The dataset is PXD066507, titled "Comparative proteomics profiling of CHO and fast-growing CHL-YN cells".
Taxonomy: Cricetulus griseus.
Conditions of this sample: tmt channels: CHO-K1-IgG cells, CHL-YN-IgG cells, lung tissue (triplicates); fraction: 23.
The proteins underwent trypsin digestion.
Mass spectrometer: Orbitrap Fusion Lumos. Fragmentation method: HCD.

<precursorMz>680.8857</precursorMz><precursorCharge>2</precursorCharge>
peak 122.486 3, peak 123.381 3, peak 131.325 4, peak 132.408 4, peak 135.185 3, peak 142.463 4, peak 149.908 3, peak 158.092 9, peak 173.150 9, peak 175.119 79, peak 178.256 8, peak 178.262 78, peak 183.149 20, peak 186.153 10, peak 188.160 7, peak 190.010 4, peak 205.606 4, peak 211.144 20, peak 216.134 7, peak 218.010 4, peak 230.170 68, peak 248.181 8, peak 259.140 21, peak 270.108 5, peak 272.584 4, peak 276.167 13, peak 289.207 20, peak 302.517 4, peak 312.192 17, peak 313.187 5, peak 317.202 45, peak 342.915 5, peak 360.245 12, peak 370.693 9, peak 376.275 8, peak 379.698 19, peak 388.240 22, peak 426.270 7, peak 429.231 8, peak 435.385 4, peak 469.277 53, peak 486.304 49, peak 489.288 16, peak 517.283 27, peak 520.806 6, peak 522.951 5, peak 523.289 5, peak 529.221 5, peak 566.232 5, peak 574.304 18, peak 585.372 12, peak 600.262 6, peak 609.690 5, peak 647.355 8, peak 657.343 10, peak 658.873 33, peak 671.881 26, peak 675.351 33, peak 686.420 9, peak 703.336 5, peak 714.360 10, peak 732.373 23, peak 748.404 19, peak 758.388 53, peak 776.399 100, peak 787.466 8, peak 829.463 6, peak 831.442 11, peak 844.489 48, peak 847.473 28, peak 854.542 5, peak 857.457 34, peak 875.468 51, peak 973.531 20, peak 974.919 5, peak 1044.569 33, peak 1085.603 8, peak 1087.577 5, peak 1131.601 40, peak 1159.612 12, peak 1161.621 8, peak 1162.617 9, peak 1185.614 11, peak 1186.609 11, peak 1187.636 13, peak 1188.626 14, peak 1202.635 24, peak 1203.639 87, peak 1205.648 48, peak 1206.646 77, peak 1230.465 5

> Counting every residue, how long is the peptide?
It contains 11 residues.

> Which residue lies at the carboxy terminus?
R, arginine.

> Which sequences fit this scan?
(tmt)-SAEGTTVPLTR 99%

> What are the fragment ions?
  175.119 y1
  276.167 y2
  486.304 y4
  585.372 y5
  686.420 y6
  787.466 y7
  844.489 y8
  973.531 y9
  1044.569 y10
  317.202 b1
  388.240 b2
  517.283 b3
  574.304 b4
  675.351 b5
  776.399 b6
  875.468 b7
  1085.603 b9
  158.092 y1-NH3
  259.140 y2-NH3
  469.277 y4-NH3
  657.343 b5-H2O
  758.388 b6-H2O
  857.457 b7-H2O
  289.207 a1
  360.245 a2
  489.288 a3
  647.355 a5
  748.404 a6
  847.473 a7
  671.881 precursor-H2O++
  183.149 internal PL-CO
  211.144 internal PL
  312.192 internal PLT
  230.170 tag ion

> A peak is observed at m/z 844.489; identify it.
Ion y8 is the peak at m/z 844.489: the last 8 residues (GTTVPLTR), charge 1+.

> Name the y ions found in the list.
y1, y2, y4, y5, y6, y7, y8, y9 and y10.